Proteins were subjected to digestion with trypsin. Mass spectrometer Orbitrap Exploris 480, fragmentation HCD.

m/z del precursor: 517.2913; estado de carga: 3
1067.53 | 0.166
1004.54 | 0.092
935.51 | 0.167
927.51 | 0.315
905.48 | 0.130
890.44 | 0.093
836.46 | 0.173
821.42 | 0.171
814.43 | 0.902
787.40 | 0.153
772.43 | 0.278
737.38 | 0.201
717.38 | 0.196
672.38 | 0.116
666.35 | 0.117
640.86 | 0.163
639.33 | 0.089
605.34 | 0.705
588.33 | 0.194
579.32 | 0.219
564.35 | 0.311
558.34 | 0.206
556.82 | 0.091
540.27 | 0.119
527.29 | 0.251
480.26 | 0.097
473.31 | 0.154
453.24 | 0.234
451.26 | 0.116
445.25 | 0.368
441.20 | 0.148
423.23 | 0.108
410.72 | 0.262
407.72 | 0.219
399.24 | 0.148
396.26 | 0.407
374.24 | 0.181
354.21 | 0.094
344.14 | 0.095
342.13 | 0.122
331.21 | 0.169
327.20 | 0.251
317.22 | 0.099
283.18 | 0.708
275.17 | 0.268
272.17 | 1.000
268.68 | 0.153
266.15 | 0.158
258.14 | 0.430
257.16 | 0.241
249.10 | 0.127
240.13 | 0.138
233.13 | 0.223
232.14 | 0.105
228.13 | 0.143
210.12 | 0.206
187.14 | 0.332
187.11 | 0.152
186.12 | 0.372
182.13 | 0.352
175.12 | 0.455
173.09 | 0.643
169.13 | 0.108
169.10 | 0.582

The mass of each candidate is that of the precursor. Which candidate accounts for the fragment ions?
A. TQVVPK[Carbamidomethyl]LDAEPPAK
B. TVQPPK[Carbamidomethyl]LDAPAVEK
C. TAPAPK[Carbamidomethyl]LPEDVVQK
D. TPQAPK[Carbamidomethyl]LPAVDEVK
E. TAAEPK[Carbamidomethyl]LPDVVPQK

Answer: C
Looking at matched b and y ions, we get 0 for A, 1 for B, 12 for C, 1 for D and 2 for E.

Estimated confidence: probable, 90%
Fragment ions: {"173.09": "b2+", "240.13": "int. APA", "257.16": "y2-H2O+", "258.14": "y2-NH3+", "266.15": "int. PAP", "275.17": "y2+", "327.20": "int. VVQ", "342.13": "int. PED", "344.14": "int. EDV", "354.21": "int. APK[Carbamidomethyl]", "374.24": "y3+", "396.26": "int. PK[Carbamidomethyl]L", "407.72": "y7++", "441.20": "int. PEDV", "451.26": "int. PAPK[Carbamidomethyl]", "473.31": "y4+", "540.27": "int. PEDVV", "556.82": "y9++", "564.35": "int. PAPK[Carbamidomethyl]L", "588.33": "y5+", "605.34": "y10++", "640.86": "y11++", "717.38": "y6+", "737.38": "int. PK[Carbamidomethyl]LPED", "814.43": "y7+", "927.51": "y8+"}